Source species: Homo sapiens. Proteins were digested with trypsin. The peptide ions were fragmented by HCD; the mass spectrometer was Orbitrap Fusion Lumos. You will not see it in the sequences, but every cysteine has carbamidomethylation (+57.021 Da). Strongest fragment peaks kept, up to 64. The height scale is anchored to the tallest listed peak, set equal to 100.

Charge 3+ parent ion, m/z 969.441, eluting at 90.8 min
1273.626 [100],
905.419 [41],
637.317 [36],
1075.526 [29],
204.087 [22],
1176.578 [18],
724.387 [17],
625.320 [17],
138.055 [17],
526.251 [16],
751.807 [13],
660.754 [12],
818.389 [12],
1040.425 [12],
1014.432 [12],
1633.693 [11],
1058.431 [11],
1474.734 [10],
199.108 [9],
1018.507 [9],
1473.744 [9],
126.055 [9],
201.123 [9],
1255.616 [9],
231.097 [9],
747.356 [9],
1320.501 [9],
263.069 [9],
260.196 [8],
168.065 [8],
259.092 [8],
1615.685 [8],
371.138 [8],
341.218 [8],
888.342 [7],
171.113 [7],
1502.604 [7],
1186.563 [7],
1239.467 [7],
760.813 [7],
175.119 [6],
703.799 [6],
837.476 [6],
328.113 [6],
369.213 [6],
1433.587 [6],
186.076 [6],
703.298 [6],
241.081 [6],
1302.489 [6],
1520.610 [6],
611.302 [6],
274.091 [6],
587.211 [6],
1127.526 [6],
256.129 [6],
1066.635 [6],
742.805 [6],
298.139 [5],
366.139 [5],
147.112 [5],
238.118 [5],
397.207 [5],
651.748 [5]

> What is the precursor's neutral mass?
That works out to 2905.301 Da: (m/z − 1.00728) × 3.

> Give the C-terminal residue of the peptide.
It is lysine (K).

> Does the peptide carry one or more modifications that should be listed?
Yes - oxidation on M12.

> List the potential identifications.
EESSSGSSHAVM[+15.9949]DISLPTGISANEEDLK - confident

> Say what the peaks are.
147.112 = y1; 260.196 = y2; 747.356 = y6; 818.389 = y7; 905.419 = y8; 1018.507 = y9; 1075.526 = y10; 1176.578 = y11; 1273.626 = y12; 637.317 = y12^2; 1473.744 = y14; 259.092 = b2; 888.342 = b9; 1058.431 = b11; 1320.501 = b13; 660.754 = b13^2; 1433.587 = b14; 1520.610 = b15; 760.813 = b15^2; 1633.693 = b16; 1255.616 = y12-H2O; 241.081 = b2-H2O; 328.113 = b3-H2O; 1040.425 = b11-H2O; 1302.489 = b13-H2O; 651.748 = b13-H2O^2; 1502.604 = b15-H2O; 751.807 = b15-H2O^2; 1615.685 = b16-H2O; 231.097 = a2; 171.113 = internal-AV; 199.108 = internal-PT; 201.123 = internal-IS; 238.118 = internal-PTG-H2O; 256.129 = internal-PTG; 263.069 = internal-M[+15.9949]D; 369.213 = internal-LPTG